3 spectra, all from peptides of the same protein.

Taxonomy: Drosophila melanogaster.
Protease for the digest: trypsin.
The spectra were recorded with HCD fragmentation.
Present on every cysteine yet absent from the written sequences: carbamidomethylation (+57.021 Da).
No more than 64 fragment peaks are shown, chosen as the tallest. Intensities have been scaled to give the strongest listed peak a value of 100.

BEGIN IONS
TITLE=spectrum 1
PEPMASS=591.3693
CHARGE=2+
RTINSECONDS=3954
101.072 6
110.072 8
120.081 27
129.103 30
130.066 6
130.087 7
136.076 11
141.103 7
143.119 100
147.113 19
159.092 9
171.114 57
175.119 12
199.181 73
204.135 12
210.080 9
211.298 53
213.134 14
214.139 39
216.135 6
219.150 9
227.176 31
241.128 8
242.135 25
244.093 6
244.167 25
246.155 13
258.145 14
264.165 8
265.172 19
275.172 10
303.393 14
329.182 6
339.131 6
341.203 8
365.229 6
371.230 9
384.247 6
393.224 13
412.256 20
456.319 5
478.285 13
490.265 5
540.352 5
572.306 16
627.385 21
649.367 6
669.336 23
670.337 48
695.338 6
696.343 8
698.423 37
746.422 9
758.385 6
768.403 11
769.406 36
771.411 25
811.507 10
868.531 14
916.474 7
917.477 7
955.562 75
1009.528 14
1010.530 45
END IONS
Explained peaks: 147.113 is y1, 244.167 is y2, 412.256 is y4, 540.352 is y5, 627.385 is y6, 698.423 is y7, 811.507 is y8, 868.531 is y9, 955.562 is y10, 478.285 is y10^2, 227.176 is b2, 371.230 is b4, 129.103 is y1-H2O, 130.087 is y1-NH3, 341.203 is y7-NH3^2, 199.181 is a2, 258.145 is int. LSG, 329.182 is int. SGLA
Peptide: LLSGLASKPAPK - 0.99

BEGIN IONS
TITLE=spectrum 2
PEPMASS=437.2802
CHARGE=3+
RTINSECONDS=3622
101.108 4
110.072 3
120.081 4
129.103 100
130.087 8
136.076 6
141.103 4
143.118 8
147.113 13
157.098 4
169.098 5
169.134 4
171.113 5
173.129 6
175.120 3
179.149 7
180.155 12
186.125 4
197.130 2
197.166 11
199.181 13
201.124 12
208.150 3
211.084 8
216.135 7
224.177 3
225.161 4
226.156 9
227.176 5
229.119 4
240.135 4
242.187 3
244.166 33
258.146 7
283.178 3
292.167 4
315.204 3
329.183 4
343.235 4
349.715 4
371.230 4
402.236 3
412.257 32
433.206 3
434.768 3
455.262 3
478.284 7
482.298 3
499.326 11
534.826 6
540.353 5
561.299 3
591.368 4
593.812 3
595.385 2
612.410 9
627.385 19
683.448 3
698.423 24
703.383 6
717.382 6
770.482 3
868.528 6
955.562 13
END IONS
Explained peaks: 147.113 is y1, 244.166 is y2, 315.204 is y3, 412.257 is y4, 540.353 is y5, 627.385 is y6, 698.423 is y7, 349.715 is y7^2, 868.528 is y9, 434.768 is y9^2, 955.562 is y10, 478.284 is y10^2, 534.826 is y11^2, 591.368 is y12^2, 242.187 is b2, 499.326 is b5, 612.410 is b6, 683.448 is b7, 770.482 is b8, 129.103 is y1-H2O, 130.087 is y1-NH3, 226.156 is y2-H2O, 224.177 is b2-H2O, 225.161 is b2-NH3, 169.134 is b3-H2O^2, 482.298 is b5-NH3, 595.385 is b6-NH3, 101.108 is a1, 141.103 is int. PA-CO, 143.118 is int. GL-CO, 169.098 is int. PA, 171.113 is int. GL, 173.129 is int. LS-CO, 199.181 is int. LL-CO, 201.124 is int. LS, 216.135 is int. SK, 227.176 is int. LL, 240.135 is int. LSG-H2O, 258.146 is int. LSG, 329.183 is int. SGLA, 371.230 is int. LLSG
Peptide: KLLSGLASKPAPK - 0.99

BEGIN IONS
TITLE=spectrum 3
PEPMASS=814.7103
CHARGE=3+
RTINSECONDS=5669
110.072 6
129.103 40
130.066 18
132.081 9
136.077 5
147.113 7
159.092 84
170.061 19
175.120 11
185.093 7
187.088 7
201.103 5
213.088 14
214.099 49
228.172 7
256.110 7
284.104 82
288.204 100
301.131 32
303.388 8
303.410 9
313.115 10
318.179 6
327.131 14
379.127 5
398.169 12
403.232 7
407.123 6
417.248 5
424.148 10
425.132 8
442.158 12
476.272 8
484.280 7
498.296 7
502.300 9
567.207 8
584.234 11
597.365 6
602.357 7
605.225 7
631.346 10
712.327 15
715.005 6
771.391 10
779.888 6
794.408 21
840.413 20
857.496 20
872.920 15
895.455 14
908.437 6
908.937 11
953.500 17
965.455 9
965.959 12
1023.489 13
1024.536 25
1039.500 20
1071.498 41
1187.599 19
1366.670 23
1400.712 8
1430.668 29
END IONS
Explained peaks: 175.120 is y1, 288.204 is y2, 403.232 is y3, 502.300 is y4, 631.346 is y5, 794.408 is y6, 895.455 is y7, 1430.668 is y11, 779.888 is y12^2, 872.920 is y14^2, 908.437 is y15^2, 965.455 is y16^2, 1071.498 is y18^2, 301.131 is b2, 1366.670 is y11-CH4SO, 1039.500 is y18-CH4SO^2, 284.104 is b2-NH3, 185.093 is int. PD-CO, 213.088 is int. PD, 327.131 is int. NPD, 398.169 is int. PDNA, 584.234 is int. PDNAGE, 136.077 is imm Y, 159.092 is imm W, 908.937 is y15^2 M+1, 965.959 is y16^2 M+1
Peptide: WNPDNAGEKPYM(+15.99)QTYEVDLR - 0.99

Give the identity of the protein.
Succinate dehydrogenase [ubiquinone] iron-sulfur subunit, mitochondrial (SdhB, P21914).

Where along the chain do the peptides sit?
WNPDNAGEKPYMQTYEVDLR (54-73), KLLSGLASKPAPK (277-289), LLSGLASKPAPK (278-289).

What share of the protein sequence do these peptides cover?
A total of 33 of 297 residues (11%).